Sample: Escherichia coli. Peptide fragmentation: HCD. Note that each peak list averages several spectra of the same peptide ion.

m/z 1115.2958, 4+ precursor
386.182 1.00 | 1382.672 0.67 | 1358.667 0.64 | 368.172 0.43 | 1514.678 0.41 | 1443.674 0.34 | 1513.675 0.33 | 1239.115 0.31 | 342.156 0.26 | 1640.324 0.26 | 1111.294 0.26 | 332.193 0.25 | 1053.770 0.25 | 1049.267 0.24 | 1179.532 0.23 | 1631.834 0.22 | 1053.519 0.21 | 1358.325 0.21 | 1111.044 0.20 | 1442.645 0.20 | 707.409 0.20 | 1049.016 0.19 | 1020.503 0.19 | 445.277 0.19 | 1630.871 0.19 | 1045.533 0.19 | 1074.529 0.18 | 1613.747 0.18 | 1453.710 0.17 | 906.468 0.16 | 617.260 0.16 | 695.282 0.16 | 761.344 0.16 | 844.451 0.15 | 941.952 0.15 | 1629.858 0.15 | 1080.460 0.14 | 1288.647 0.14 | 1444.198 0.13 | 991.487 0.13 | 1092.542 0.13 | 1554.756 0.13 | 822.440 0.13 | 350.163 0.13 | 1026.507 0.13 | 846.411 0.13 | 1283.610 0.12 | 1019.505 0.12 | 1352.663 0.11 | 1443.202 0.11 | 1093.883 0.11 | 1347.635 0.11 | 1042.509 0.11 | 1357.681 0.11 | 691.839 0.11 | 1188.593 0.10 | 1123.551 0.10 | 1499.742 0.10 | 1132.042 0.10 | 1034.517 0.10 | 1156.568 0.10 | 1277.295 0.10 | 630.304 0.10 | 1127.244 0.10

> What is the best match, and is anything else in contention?
- FTHPFMGFDVPAILGDHVTLDAGTGAVHTAPGHGPDDYVIGQK - high

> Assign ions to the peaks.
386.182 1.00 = b3+ | 1382.672 0.67 = y13+ | 1358.667 0.64 = y40+++ isotope | 368.172 0.43 = b3-H2O+ | 1514.678 0.41 = ? | 1443.674 0.34 = ? | 1513.675 0.33 = ? | 1239.115 0.31 = y25++ | 342.156 0.26 = ? | 1640.324 0.26 = y33++ | 1111.294 0.26 = p-NH3++++ isotope | 332.193 0.25 = y3+ | 1053.770 0.25 = ? | 1049.267 0.24 = ? | 1179.532 0.23 = b10+ | 1631.834 0.22 = ? | 1053.519 0.21 = ? | 1358.325 0.21 = y40+++ | 1111.044 0.20 = p-NH3++++ | 1442.645 0.20 = ? | 707.409 0.20 = y6+ | 1049.016 0.19 = ? | 1020.503 0.19 = ? | 445.277 0.19 = y4+ | 1630.871 0.19 = ? | 1045.533 0.19 = ? | 1074.529 0.18 = y22++ | 1613.747 0.18 = ? | 1453.710 0.17 = y14+ | 906.468 0.16 = ? | 617.260 0.16 = ? | 695.282 0.16 = int PFMGFD | 761.344 0.16 = b6+ | 844.451 0.15 = ? | 941.952 0.15 = b17++ | 1629.858 0.15 = ? | 1080.460 0.14 = b9+ | 1288.647 0.14 = y26++ | 1444.198 0.13 = ? | 991.487 0.13 = b18++ | 1092.542 0.13 = ? | 1554.756 0.13 = y15+ | 822.440 0.13 = y7+ | 350.163 0.13 = ? | 1026.507 0.13 = ? | 846.411 0.13 = y16++ | 1283.610 0.12 = ? | 1019.505 0.12 = ? | 1352.663 0.11 = ? | 1443.202 0.11 = y29++ | 1093.883 0.11 = y33+++ | 1347.635 0.11 = ? | 1042.509 0.11 = ? | 1357.681 0.11 = ? | 691.839 0.11 = y13++ | 1188.593 0.10 = y24++ | 1123.551 0.10 = ? | 1499.742 0.10 = y30++ | 1132.042 0.10 = y23++ | 1034.517 0.10 = y9+ | 1156.568 0.10 = ? | 1277.295 0.10 = ? | 630.304 0.10 = b5+ | 1127.244 0.10 = ?